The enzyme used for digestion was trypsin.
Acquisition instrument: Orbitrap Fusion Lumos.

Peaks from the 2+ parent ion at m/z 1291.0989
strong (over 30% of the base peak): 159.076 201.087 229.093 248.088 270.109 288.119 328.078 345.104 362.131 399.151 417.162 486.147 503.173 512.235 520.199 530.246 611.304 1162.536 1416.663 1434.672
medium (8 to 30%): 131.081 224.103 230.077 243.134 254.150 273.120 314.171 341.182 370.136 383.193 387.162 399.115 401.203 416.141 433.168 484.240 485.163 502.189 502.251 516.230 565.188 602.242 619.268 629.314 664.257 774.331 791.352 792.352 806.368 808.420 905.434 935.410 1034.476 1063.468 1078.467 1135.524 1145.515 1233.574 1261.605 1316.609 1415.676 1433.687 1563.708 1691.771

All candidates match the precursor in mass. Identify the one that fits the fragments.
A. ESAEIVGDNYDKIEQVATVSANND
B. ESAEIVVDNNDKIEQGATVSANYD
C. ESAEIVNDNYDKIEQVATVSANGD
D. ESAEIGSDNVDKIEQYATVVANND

A, namely ESAEIVGDNYDKIEQVATVSANND. b and y ions matched: 14 for A, 4 for B, 4 for C and 6 for D.

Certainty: almost certain, 99%
Assignments: 248.088 y2, 362.131 y3, 433.168 y4, 520.199 y5, 619.268 y6, 791.352 y8, 288.119 b3, 417.162 b4, 530.246 b5, 629.314 b6, 1078.467 b10, 1434.672 b13, 1563.708 b14, 1691.771 b15, 230.077 y2-18, 345.104 y3-17, 416.141 y4-17, 502.189 y5-18, 503.173 y5-17, 602.242 y6-17, 774.331 y8-17, 270.109 b3-18, 399.151 b4-18, 512.235 b5-18, 611.304 b6-18, 1416.663 b13-18, 502.251 a5, 131.081 internal SA-28, 159.076 internal SA, 201.087 internal AE, 229.093 internal NN, 243.134 internal EI, 273.120 internal SAN, 314.171 internal AEI, 387.162 internal SANN, 401.203 internal SAEI